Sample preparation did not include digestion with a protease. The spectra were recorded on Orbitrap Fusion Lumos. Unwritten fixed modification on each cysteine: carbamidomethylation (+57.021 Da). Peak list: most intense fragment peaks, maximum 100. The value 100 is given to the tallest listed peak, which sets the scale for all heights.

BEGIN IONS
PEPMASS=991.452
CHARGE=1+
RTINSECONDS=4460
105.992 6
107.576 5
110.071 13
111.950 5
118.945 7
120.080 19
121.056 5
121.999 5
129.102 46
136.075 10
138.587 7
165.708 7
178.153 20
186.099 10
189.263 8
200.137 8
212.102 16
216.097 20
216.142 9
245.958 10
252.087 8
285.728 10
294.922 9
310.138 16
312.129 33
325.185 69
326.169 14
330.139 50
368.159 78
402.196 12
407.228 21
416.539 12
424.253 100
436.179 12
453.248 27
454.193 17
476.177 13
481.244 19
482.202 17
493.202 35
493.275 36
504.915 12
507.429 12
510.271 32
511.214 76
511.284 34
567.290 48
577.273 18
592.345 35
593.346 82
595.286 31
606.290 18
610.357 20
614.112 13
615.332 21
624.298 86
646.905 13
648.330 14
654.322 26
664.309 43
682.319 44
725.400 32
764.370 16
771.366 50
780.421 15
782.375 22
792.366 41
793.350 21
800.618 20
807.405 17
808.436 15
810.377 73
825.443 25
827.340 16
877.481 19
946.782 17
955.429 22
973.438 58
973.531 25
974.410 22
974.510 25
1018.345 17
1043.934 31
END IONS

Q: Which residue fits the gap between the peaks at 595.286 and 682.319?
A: Gap: 87.033 | Match: serine (S) | Residue mass: 87.032

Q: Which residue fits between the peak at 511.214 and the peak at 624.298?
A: The step is 113.084; leucine or isoleucine (L/I) has residue mass 113.084 and matches it.

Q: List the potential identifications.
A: YGFLGGSQY (99%)

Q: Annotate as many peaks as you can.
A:
ion	m/z
imm F	120.08
imm Y	136.08
y2	310.14
int. GGSQ	330.14
b3	368.16
y4-H2O	436.18
a4	453.25
y4	454.19
b4	481.24
y5-H2O	493.20
y5	511.21
a6	567.29
b6-H2O	577.27
b6	595.29
y6-H2O	606.29
y6	624.30
a7	654.32
b7-H2O	664.31
b7	682.32
y7	771.37
b8-H2O	792.37
b8-NH3	793.35
b8	810.38
precursor-H2O	973.44

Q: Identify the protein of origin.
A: TBC1 domain family member 10B (TBC1D10B, Q4KMP7, Homo sapiens), residues 307 to 315.

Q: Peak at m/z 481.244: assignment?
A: That's b4 at m/z 481.244, in other words the first 4 residues (YGFL), charge 1+.

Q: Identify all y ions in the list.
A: y2, y4, y5, y6 and y7.

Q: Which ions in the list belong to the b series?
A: b3, b4, b6, b7 and b8.